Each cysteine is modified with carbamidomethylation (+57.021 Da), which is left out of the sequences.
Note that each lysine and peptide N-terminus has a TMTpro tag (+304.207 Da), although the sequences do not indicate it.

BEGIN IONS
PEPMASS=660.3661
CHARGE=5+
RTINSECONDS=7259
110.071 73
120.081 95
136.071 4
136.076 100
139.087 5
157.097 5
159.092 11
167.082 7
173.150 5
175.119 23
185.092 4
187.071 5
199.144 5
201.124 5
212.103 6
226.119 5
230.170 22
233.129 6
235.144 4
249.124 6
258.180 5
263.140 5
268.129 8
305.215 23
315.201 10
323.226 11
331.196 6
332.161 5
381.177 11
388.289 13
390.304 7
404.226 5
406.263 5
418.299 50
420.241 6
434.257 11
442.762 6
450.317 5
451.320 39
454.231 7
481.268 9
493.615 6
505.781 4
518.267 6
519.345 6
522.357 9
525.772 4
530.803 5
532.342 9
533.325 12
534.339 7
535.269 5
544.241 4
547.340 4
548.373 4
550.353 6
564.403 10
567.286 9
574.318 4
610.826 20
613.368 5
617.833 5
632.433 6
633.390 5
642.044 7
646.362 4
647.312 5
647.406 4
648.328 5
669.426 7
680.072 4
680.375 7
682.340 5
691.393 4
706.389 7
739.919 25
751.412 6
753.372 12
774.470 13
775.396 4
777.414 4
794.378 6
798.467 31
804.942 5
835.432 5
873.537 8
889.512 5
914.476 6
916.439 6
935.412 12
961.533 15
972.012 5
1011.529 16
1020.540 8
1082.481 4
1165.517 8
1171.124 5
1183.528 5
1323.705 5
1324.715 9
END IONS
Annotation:
ion	m/z
y1	175.119
y4	534.339
y6	706.389
y7	835.432
y9(2+)	691.393
y10(2+)	739.919
y10(3+)	493.615
y14(2+)	972.012
y15(2+)	1020.540
b1	418.299
b4	669.426
b5	798.467
b6	961.533
y15-H2O(2+)	1011.529
a1	390.304
internal-PPGE	381.177
internal-PPGEY	544.241
imm. F	120.081
imm. Y	136.076
whole tag	305.215
Possible identities:
1. LPPGEYVVVPSTFEPNKEGDFVLR [very strong]
Elemental formula: C141[13C]14H239N31[15N]4O43
Calculated monoisotopic mass: 3296.7942 Da
Mass error: -0.0 ppm
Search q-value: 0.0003
Measured neutral mass: 3296.794 Da

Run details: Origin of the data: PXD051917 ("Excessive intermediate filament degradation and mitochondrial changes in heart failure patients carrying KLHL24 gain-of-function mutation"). The material is from Homo sapiens. Proteins were proteolysed with trypsin. MS2 spectra: HCD, acquired on Orbitrap Exploris 480.